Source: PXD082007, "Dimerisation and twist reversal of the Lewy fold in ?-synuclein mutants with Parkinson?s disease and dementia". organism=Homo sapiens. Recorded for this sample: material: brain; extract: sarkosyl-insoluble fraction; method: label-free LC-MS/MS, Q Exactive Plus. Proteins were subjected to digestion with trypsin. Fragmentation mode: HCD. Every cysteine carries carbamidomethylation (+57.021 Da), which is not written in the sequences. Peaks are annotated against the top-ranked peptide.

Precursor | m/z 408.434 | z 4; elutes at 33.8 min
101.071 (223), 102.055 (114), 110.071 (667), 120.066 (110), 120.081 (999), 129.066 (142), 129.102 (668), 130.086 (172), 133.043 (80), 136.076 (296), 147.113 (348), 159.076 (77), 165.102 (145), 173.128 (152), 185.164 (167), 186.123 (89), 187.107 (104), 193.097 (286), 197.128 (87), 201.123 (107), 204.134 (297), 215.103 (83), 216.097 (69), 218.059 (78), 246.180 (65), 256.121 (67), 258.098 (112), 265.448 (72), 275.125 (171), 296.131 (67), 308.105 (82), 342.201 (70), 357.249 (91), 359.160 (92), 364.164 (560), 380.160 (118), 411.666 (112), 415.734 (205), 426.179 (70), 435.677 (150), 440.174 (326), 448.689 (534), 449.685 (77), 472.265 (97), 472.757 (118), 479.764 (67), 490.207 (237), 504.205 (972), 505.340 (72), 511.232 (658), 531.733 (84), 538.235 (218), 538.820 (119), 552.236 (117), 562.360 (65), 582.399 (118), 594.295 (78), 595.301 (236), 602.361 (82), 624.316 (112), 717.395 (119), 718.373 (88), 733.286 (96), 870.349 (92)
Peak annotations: 147.113 is y1 | 204.134 is y2 | 364.164 is y3 | 511.232 is y4 | 256.121 is y4++ | 624.316 is y5 | 275.125 is b2 | 296.131 is b4++ | 411.666 is b6++ | 440.174 is b7++ | 504.205 is b8++ | 129.102 is y1-H2O | 130.086 is y1-NH3 | 186.123 is y2-H2O | 187.107 is y2-NH3 | 552.236 is b9-NH3++ | 218.059 is int(CG) | 308.105 is int(FC) | 101.071 is imm Q | 110.071 is imm H | 120.081 is imm F | 133.043 is imm C(cam)
Potential peptides:
1. HHCRACGQIFCGK (99%)
PTMs: only the fixed ones
Elemental formula: C66H103N25O18S3
Calculated monoisotopic mass: 1629.7075 Da
Bonds covered: 9 of 12
Protein: Hepatocyte growth factor-regulated tyrosine kinase substrate (HGS, O14964)
Location: 180-192
Precursor neutral mass: 1629.707 Da
Residues the ladder does not order: C3-R4, A5-C6